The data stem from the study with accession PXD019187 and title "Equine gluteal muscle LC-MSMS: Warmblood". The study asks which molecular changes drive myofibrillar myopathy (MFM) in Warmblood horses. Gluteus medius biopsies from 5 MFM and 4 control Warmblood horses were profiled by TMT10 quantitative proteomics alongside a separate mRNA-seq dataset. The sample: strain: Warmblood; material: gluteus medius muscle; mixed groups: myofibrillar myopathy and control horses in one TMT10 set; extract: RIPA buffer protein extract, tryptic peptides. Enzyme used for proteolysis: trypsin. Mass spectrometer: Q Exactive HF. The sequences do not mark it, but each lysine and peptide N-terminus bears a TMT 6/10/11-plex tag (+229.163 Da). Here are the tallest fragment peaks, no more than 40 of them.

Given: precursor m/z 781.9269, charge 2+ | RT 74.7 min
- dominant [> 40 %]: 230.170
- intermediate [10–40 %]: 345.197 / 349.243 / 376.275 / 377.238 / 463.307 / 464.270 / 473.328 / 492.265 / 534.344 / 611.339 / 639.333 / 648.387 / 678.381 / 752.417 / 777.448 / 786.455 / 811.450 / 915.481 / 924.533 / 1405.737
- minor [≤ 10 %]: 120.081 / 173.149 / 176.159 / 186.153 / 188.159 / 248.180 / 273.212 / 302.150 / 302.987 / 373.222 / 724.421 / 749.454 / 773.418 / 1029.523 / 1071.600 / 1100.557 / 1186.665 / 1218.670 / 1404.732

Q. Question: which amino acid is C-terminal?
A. K = lysine.

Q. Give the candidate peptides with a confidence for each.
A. {"DFFLYNASK": 0.99}

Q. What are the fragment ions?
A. immonium F = 120.081; whole tag = 230.170; b1 = 345.197; y1 = 376.275; y2 = 463.307; a2 = 464.270; b2 = 492.265; y3 = 534.344; a3 = 611.339; b3 = 639.333; y4 = 648.387; a4 = 724.421; b4 = 752.417; p-NH3^2+ = 773.418; y5 = 811.450; b5 = 915.481; y6 = 924.533; b6 = 1029.523; y7 = 1071.600; b7 = 1100.557; y8 = 1218.670

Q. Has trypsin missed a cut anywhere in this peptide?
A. Count: 0.

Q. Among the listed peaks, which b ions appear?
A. b1, b2, b3, b4, b5, b6 and b7.

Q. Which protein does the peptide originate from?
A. Calpain-3 (CAPN3, A0A5F5Q268), residues 523 to 531.

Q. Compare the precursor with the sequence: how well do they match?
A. By calculation the m/z is 781.9346, which means an error of -9.8 ppm.